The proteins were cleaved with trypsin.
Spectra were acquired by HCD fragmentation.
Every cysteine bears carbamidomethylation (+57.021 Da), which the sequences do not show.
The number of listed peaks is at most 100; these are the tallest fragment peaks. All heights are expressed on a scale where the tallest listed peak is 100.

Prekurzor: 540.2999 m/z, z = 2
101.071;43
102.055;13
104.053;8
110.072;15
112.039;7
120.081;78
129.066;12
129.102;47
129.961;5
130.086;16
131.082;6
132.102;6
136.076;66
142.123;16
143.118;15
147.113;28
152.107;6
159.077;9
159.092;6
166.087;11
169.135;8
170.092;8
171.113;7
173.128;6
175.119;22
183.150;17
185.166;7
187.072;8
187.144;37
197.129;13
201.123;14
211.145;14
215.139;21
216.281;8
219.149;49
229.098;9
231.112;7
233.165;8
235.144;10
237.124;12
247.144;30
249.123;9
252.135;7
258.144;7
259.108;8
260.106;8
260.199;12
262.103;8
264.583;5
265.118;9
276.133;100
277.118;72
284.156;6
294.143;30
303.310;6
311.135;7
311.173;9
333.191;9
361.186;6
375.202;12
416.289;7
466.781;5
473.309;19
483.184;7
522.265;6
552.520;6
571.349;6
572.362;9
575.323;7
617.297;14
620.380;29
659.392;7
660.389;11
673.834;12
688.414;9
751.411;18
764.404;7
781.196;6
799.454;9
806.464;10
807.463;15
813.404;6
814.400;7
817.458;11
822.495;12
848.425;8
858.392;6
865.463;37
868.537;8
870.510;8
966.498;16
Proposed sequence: LTNMFGGVLK (high, 99%)
Modifications: none
Molecular formula: C49H82N12O13S
Monoisotopic mass: 1078.5845 Da
Error: +0.7 ppm
Backbone bonds with an ion: 8 of 9
Precursor neutral mass: 1078.585 Da
Order not shown by the fragments: G7-V8
Matched peaks:
imm(M)	104.053
imm(F)	120.081
y1-H2O	129.102
y1-NH3	130.086
y1	147.113
a2	187.144
b2-H2O	197.129
b2	215.139
y2	260.199
b3-H2O	311.173
int FGGV	361.186
y4	416.289
y5	473.309
y6	620.380
y7	751.411
y8-NH3	848.425
y8	865.463
y9	966.498